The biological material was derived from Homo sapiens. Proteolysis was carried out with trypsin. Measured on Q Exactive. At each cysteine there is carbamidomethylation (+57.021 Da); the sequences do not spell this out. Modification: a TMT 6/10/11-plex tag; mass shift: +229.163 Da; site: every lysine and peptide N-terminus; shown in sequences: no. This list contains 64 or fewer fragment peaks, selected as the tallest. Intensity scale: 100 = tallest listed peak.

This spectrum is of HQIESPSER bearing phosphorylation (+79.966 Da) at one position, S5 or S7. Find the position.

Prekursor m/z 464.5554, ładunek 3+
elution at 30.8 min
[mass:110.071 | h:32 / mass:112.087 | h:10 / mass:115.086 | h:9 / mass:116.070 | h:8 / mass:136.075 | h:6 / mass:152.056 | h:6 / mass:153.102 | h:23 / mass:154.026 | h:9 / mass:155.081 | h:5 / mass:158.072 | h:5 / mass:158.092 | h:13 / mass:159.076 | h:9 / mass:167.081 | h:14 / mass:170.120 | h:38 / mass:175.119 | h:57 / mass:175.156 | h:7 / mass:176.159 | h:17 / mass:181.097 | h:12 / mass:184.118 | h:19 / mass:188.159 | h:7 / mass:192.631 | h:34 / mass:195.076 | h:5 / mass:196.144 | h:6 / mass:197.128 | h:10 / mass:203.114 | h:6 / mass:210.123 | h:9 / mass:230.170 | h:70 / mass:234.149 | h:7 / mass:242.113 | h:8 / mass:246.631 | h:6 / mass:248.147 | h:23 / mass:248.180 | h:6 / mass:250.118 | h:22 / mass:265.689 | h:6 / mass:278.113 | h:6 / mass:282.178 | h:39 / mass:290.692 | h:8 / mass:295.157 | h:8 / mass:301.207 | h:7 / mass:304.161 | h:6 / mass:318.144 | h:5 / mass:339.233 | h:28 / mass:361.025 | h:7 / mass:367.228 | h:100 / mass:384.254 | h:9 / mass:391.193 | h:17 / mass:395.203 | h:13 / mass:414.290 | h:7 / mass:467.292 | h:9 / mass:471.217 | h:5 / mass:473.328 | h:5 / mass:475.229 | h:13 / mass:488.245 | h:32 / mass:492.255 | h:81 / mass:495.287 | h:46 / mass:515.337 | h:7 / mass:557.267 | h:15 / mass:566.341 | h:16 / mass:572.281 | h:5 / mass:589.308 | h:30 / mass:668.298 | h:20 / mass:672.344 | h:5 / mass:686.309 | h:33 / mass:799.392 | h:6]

Site assignment: S5 (HQIES(+79.97)PSER). On the basis of y3 at 391.193 and y4 at 488.245, the site that fits is S5, not S7.

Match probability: 0.99
Fragment ions:
| m/z | ion |
|---|---|
| 110.071 | H immonium |
| 112.087 | R-NH3 immonium |
| 158.092 | y1-NH3 |
| 175.119 | y1 |
| 184.118 | b1++ |
| 230.170 | tag ion |
| 248.147 | b2++ |
| 304.161 | y2 |
| 339.233 | a1 |
| 367.228 | b1 |
| 391.193 | y3 |
| 467.292 | a2 |
| 471.217 | y4-NH3 |
| 488.245 | y4 |
| 495.287 | b2 |
| 557.267 | y5-H3PO4 |
| 686.309 | y6-H3PO4 |
| 799.392 | y7-H3PO4 |